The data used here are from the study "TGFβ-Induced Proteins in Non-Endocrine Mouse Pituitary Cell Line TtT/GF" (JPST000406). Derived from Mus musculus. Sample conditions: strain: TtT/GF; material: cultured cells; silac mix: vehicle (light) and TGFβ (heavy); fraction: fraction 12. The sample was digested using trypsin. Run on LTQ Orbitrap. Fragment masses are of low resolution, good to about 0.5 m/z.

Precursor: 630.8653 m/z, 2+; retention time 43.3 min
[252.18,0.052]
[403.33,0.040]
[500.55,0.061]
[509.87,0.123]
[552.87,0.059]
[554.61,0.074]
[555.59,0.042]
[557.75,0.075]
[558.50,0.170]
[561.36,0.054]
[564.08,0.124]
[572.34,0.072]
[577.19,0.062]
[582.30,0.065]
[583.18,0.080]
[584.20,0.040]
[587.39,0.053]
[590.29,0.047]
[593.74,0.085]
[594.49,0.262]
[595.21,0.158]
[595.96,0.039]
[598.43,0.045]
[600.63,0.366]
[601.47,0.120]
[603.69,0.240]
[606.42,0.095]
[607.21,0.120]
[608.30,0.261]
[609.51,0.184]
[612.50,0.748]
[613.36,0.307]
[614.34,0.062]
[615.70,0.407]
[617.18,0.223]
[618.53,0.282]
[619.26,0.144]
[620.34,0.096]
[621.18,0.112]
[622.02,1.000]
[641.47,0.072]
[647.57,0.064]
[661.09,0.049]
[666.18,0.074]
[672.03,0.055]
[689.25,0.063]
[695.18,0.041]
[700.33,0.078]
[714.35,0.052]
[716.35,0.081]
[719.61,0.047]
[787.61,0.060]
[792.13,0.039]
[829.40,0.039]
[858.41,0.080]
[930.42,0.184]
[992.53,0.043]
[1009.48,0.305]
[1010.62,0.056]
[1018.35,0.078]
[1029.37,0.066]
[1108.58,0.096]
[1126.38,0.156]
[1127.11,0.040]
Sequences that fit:
1. K[Label:13C(6)]PVTEGYVEVK[Label:13C(6)] - confident
Theoretical neutral mass: 1259.7164 Da; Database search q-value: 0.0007; Source protein: Lysyl oxidase homolog 2 (Loxl2, P58022); Measured neutral mass: 1259.716 Da; Order taken from the database: P2-V3, G6-E9
Identified fragments:
parent-H2O++ 622.02
b9 1009.48
y8 930.42
y10++ 564.08
b10 1108.58
y6 700.33
b9 isotope 1010.62
b5 561.36
y2 252.18
a6 590.29
b9-NH3 992.53
y7 829.40